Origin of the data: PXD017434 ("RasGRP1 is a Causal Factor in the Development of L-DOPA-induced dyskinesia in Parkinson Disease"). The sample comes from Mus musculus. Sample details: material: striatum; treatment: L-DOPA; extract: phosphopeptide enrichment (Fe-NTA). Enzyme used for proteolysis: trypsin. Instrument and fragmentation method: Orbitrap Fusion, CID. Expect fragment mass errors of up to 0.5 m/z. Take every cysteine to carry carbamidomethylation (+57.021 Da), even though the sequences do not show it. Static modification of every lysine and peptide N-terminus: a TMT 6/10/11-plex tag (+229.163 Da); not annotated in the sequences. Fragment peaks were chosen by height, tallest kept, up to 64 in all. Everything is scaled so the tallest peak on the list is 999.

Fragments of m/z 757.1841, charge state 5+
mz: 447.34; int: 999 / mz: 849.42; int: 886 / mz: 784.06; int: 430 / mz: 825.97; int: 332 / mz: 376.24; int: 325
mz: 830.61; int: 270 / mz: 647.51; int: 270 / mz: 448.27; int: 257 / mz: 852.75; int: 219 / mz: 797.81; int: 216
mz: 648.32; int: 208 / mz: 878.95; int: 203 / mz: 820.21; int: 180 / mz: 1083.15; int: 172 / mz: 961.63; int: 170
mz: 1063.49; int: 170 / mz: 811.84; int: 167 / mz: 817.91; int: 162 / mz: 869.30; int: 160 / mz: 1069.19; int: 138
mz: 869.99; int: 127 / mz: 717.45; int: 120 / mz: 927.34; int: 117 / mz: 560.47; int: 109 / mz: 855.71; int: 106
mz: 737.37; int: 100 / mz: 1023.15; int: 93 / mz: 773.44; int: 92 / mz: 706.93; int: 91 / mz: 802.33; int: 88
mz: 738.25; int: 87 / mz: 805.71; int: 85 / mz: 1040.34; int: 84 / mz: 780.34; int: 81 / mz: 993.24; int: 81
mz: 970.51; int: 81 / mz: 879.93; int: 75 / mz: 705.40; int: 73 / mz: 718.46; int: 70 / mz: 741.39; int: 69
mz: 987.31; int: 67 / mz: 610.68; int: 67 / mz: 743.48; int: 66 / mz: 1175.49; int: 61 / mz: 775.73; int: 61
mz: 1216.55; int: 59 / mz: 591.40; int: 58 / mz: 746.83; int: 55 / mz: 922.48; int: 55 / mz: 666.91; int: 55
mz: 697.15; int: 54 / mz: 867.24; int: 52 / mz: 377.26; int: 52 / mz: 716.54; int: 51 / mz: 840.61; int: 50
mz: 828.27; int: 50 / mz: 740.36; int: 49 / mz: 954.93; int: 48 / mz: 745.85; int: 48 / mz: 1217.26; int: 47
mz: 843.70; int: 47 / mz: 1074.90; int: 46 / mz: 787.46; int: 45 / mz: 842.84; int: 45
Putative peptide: HLSNVSSTGS(+79.97)IDMVDSPQLATLADEVSASLAK
Conf.: 35%
Could also be: HLSNVSS(+79.97)TGSIDMVDSPQLATLADEVSASLAK, probability 25%; HLSNVSST(+79.97)GSIDMVDSPQLATLADEVSASLAK, probability 20%; HLSNVS(+79.97)STGSIDMVDSPQLATLADEVSASLAK, probability 10%
Source protein: Microtubule-associated protein tau (Mapt, P10637)
Protein's organism: Mus musculus
Peak annotations, taking the likeliest candidate: {"447.34": "y2", "849.42": "b6-H2O", "376.24": "y1", "647.51": "y4", "448.27": "y2 iso1", "1083.15": "b18^2", "961.63": "b16-H2O^2", "717.45": "y12^2", "927.34": "b15^2", "560.47": "y3", "1023.15": "y18^2", "805.71": "y6", "780.34": "b5", "705.40": "b12-H3PO4^2", "591.40": "b10-H3PO4^2", "666.91": "y11^2", "377.26": "y1 iso1", "787.46": "y6-H2O"}